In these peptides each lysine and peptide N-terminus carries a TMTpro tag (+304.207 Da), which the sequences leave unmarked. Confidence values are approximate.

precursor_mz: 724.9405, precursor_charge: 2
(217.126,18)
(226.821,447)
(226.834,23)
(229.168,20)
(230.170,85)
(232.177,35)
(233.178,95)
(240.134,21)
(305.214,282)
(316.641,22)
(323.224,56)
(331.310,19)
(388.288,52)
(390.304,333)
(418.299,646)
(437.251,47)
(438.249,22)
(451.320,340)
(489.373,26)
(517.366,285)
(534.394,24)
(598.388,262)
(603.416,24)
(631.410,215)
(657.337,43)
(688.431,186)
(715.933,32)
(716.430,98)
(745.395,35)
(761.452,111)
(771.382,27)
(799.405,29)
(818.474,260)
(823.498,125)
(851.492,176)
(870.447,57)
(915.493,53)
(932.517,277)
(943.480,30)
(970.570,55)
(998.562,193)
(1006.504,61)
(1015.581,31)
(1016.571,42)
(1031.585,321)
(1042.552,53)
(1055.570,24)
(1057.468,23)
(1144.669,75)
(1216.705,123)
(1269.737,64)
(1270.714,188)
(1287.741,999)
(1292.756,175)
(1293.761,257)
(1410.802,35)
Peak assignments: tag ion = 305.21 | a1 = 390.30 | b1 = 418.30 | y1 = 451.32 | a2 = 489.37 | b2 = 517.37 | y2 = 598.39 | a3 = 603.42 | b3 = 631.41 | b4 = 688.43 | precursor-H2O 2+ = 715.93 | precursor-NH3 2+ = 716.43 | y3 = 761.45 | y4 = 818.47 | a5 = 823.50 | b5 = 851.49 | y5-NH3 = 915.49 | y5 = 932.52 | a6 = 970.57 | b6 = 998.56 | y6 = 1031.59
Assignment: IVNGYFK
Assignment confidence: 99%
Calculated mass: 1447.8684 Da | Error: -1.4 ppm | Explained intensity: 56% | Cleavages seen: 6 of 6 | Source protein: Uncharacterized protein (Bd3355, Q6MI24) | Position in protein: 471-477 | Species: Bdellovibrio bacteriovorus | Measured neutral mass: 1447.866 Da

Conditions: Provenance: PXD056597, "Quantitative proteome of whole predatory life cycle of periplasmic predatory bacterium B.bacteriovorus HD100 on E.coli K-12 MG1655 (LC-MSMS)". The sample under study is from Bdellovibrio bacteriovorus HD100. Sample details: strain: HD100 and K-12 MG1655; material: cell pellet; genotype: wild type; medium: Ca/HEPES buffer. Proteolytic enzyme: trypsin. For these measurements the instrument was Orbitrap Fusion Lumos.